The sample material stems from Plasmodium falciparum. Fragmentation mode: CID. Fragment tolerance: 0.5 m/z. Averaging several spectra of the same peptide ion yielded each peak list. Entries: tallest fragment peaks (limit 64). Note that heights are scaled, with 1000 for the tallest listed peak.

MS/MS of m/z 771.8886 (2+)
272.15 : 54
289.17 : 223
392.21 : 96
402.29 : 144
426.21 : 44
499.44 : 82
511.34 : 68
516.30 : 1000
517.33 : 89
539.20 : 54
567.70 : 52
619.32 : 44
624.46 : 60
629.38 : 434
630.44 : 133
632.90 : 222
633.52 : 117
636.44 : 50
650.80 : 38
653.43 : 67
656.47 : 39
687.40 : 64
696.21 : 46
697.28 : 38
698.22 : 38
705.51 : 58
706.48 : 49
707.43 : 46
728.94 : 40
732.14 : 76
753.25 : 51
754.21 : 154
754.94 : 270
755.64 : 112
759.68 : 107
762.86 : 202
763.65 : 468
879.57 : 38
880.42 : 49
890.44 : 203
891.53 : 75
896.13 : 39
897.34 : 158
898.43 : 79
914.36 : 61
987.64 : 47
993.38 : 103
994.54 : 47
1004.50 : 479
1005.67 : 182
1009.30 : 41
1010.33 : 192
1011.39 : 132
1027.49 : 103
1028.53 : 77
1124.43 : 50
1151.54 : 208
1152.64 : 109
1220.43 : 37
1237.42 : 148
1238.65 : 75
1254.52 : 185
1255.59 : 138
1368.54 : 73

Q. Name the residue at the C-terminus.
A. Residue: arginine (R).

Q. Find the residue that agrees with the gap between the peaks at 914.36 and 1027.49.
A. Observed 113.13, residue mass 113.08, matched to leucine or isoleucine (L/I).

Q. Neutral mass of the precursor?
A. It comes to 1541.763 Da, via (m/z − 1.00728) × 2.

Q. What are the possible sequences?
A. YDLFNNFININR
Certainty: very strong
Alternative assignments: nothing close

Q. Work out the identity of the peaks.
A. y2-17 (272.15); y2 (289.17); b3 (392.21); y3 (402.29); a4 (511.34); y4 (516.30); y4 M+1 (517.33); b4 (539.20); y5 (629.38); y5 M+1 (630.44); y10^2 (632.90); b5 (653.43); prec-18^2 (762.86); y7 (890.44); y7 M+1 (891.53); b7-17 (897.34); b7-17 M+1 (898.43); b7 (914.36); y8 (1004.50); y8 M+1 (1005.67); b8 (1027.49); b8 M+1 (1028.53); b9-17 (1124.43); y9 (1151.54); y9 M+1 (1152.64); b10 (1254.52); b10 M+1 (1255.59); b11 (1368.54)

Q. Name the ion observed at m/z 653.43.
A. m/z 653.43, ion b5, the first 5 residues (YDLFN), charge 1+.

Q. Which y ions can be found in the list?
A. y2, y3, y4, y5, y7, y8, y9 and y10.

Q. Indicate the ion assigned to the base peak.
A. The peak at m/z 516.30 is the ion y4, which here means the last 4 residues (NINR), charge 1+.